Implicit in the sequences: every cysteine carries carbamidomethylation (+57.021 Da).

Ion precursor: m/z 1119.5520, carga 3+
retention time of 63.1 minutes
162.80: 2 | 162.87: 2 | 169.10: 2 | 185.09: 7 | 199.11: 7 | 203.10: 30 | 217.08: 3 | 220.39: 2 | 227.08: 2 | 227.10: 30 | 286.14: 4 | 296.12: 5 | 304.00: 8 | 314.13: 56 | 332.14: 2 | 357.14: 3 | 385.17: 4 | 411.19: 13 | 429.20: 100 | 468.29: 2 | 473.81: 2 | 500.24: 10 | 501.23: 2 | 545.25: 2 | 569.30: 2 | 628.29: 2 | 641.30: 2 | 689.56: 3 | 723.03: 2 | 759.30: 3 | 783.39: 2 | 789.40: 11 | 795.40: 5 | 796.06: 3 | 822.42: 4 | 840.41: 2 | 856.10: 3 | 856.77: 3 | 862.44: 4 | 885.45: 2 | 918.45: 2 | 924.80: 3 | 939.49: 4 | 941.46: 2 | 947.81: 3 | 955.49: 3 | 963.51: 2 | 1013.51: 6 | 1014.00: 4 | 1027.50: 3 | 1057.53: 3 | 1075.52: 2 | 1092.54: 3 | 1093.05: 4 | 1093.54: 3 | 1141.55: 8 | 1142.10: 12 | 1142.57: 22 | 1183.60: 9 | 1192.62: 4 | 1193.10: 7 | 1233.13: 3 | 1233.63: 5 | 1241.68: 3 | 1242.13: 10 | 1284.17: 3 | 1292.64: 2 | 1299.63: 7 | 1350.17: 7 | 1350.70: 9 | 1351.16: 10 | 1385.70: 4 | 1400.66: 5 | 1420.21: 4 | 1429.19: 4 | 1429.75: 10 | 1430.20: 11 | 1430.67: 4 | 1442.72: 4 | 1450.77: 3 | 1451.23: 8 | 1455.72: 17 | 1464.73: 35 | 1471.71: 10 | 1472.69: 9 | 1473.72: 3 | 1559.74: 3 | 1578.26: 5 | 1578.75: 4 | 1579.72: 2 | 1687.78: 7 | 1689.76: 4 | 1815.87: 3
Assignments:
* 169.10 = b2
* 185.09 = y2-H2O
* 199.11 = int(PE-CO)
* 203.10 = y2
* 217.08 = int(SE)
* 227.10 = int(PE)
* 314.13 = y3-H2O
* 332.14 = y3
* 385.17 = int(SAPE)
* 411.19 = y4-H2O
* 429.20 = y4
* 468.29 = int(EKPI)
* 500.24 = y5
* 569.30 = b6
* 641.30 = b13-H2O++
* 822.42 = b8-H2O
* 840.41 = b8
* 939.49 = b9
* 1013.51 = b20++
* 1092.54 = b22++
* 1141.55 = b11
* 1142.10 = b23++
* 1183.60 = b24-H2O++
* 1192.62 = b24++
* 1233.13 = b25-H2O++
* 1233.63 = b25-NH3++
* 1242.13 = b25++
* 1292.64 = b26++
* 1299.63 = b13
* 1350.17 = b27++
* 1385.70 = b28++
* 1400.66 = b14
* 1420.21 = b29-H2O++
* 1429.19 = b29++
* 1455.72 = b30-H2O++
* 1464.73 = b30++
* 1471.71 = b15
* 1687.78 = b17
* 1815.87 = b18
Top hit: APATVEDRVSDSATASEKPISAVTVTDASAPESP
Posterior probability: 0.99
Next best: none
PTMs: none | Theoretical neutral mass: 3355.6267 Da | Bond coverage: 22 of 33 | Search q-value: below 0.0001 | Protein: Golgi reassembly stacking protein 2 (GORASP2, A0A3Q1MS08) | Measured neutral mass: 3355.634 Da | Order not shown by the fragments: A1-P2, A3-E6, D7-R8, S10-D11, S12-A13, S16-E17, P19-I20, S21-A22, S33-P34

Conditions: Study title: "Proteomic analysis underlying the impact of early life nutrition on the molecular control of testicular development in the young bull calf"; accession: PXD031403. Sample species: Bos taurus. Conditions of this sample: material: testes parenchyma. Peptides were generated by digestion with trypsin. Spectra were acquired by HCD fragmentation; the instrument was Q Exactive.